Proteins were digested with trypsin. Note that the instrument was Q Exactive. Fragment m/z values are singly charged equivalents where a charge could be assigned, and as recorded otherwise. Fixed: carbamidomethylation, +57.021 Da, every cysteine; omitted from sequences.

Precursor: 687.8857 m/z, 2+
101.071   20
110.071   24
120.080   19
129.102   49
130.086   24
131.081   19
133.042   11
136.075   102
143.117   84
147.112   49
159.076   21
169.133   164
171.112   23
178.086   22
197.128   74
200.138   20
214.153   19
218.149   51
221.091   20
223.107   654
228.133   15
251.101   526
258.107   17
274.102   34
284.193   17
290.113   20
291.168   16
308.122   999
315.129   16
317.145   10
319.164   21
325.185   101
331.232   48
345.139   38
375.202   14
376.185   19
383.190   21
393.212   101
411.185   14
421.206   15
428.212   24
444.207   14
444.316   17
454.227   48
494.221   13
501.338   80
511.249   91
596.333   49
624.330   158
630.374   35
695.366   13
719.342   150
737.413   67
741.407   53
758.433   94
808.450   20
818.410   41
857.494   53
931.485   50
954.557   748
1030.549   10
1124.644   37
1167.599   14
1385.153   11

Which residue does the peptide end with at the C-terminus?
Lysine (K).

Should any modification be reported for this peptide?
No modification to report.

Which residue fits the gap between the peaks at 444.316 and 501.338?
The distance between the peaks is 57.022, which fits the residue mass of glycine (G), 57.021.

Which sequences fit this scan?
SYGLPVQEGIIAK, 0.99

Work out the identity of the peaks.
147.112  y1 +K
218.149  y2 +A
331.232  y3 +I
444.316  y4 +I
501.338  y5 +G
630.374  y6 +E
758.433  y7 +Q
954.557  y9 +PV
251.101  b2 +SY
308.122  b3 +G
421.206  b4 +L
129.102  y1-H2O
130.086  y1-NH3
200.138  y2-H2O
741.407  y7-NH3
290.113  b3-H2O
223.107  a2
393.212  a4
143.117  internal GL-CO
169.133  internal PV-CO
171.112  internal GL
197.128  internal PV
221.091  internal YG
228.133  internal VQ
258.107  internal QE
284.193  internal GII
315.129  internal QEG
325.185  internal PVQ
428.212  internal QEGI
454.227  internal PVQE
511.249  internal PVQEG
624.330  internal PVQEGI
101.071  immonium Q
136.075  immonium Y

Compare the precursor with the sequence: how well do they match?
Calculated m/z 687.8850 implies an error of +1.0 ppm.